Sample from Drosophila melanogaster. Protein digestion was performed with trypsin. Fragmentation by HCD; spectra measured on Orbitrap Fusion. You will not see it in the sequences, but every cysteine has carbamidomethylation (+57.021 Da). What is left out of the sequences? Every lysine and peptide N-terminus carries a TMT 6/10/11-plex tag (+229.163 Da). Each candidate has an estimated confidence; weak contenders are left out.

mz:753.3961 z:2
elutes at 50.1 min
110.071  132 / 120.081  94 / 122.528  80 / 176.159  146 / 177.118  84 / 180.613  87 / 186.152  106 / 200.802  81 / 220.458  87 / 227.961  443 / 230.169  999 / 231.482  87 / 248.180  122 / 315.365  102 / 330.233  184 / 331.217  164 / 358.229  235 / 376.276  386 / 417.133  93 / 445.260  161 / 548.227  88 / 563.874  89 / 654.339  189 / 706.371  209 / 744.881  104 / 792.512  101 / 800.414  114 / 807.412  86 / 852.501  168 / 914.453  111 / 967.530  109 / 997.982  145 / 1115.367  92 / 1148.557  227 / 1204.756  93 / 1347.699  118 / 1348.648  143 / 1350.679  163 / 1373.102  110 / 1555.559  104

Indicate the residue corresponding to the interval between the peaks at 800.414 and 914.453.
A residue mass of 114.043, that of asparagine (N), matches the observed gap of 114.039.

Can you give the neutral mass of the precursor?
Neutral mass = 2 × (m/z − 1.00728) = 1504.778 Da.

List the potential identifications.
{"QSFNTCYK": "high"}

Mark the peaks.
376.28 -> y1 +K, 800.41 -> y4 +TCY, 914.45 -> y5 +N, 1148.56 -> y7 +SF, 358.23 -> b1 +Q, 445.26 -> b2 +S, 706.37 -> b4 +FN, 807.41 -> b5 +T, 330.23 -> a1, 744.88 -> prec-NH3(2+), 120.08 -> F immonium, 230.17 -> whole tag